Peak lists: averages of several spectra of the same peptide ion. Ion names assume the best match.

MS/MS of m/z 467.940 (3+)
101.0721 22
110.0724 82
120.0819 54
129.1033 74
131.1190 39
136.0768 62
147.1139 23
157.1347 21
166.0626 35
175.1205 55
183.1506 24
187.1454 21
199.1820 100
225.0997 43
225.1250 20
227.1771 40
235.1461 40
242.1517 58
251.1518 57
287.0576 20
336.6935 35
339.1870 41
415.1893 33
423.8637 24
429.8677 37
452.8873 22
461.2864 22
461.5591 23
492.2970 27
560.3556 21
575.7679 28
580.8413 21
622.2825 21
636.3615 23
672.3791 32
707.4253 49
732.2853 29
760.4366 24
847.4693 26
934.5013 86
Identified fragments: 101.07 imm(Q) | 129.10 y1-H2O | 147.11 y1 | 225.13 b2-NH3 | 242.15 b2 | 580.84 y11^2 | 636.36 y12-NH3^2 | 760.44 y7 | 847.47 y8 | 934.50 y9
Possible peptides:
* IQLISSGGTLERK	high
Modified residues: none | Molecular formula: C60H108N18O20 | Monoisotopic mass: 1400.7987 Da | Explained intensity: 25% | Bond coverage: 5 of 12 | Protein match: L-fucose operon activator (fucR, P0ACK8) | Location: 136-148 | Residues whose order the peaks leave open: I1-Q2, G7-R12

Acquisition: The sample was taken from Escherichia coli. Fragmentation: HCD.